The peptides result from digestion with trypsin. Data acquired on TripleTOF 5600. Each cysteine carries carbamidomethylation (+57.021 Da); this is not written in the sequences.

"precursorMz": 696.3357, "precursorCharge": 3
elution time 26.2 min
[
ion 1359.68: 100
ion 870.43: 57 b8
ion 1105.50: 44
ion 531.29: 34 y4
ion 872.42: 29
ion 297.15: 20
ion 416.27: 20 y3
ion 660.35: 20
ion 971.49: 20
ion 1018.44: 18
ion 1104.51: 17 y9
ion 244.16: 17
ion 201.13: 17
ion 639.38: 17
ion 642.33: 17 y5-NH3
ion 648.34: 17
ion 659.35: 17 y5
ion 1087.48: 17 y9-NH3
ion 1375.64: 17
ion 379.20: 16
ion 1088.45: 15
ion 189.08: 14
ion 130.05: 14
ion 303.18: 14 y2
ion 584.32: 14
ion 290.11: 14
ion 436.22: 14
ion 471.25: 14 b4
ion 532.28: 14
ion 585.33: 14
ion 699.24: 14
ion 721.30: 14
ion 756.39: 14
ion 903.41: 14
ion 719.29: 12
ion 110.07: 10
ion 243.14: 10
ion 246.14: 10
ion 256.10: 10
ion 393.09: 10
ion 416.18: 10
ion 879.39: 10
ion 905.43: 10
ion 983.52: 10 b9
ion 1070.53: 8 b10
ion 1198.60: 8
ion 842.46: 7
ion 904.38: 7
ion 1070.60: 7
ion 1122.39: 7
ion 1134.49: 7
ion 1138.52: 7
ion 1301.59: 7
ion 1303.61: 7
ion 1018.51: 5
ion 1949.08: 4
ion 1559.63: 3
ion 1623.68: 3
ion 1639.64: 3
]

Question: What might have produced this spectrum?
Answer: RWAGLGNDISDDQQDIQR
How sure: 0.98

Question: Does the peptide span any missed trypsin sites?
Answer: Missed cleavages: 1; C-terminal to R1.

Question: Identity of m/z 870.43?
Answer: The ion at m/z 870.43 is b8, corresponding to the first 8 residues (RWAGLGND), charge 1+.

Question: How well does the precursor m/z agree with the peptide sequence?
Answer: theoretical_mz=696.3349; error=+1.2 ppm.

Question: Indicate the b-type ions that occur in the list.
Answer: b4, b8, b9 and b10.